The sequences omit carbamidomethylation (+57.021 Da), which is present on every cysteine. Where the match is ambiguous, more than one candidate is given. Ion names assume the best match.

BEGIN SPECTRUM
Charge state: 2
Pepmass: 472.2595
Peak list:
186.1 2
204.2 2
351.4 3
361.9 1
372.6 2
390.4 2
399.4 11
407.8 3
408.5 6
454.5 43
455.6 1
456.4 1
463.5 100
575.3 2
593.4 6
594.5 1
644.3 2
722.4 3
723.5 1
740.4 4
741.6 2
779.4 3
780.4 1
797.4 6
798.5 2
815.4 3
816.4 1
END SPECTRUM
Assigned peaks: 204.2 y2, 351.4 y3, 399.4 b7^2, 407.8 y7^2, 463.5 precursor-18^2, 575.3 b5-18, 593.4 b5, 594.5 b5 isotope, 722.4 b6-18, 740.4 b6, 741.6 b6 isotope, 779.4 b7-18
Candidate peptides: {"EAVRHFGK": 0.99}
Molecular formula: C42H66N14O11
Calculated mass: 942.5035 Da
Intensity explained: 65%
Bond coverage: 4 of 7
Protein match: Os05g0155100 protein (Os05g0155100, Q5WMY3)
Measured neutral mass: 942.504 Da

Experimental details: This sample is of Oryza sativa origin. Recorded for this sample: material: undifferentiated cultured cells; extract: tryptic digest. Digestion was done with trypsin. Recorded on LTQ Orbitrap. Fragments were measured at unit resolution, so match them within 0.5 m/z.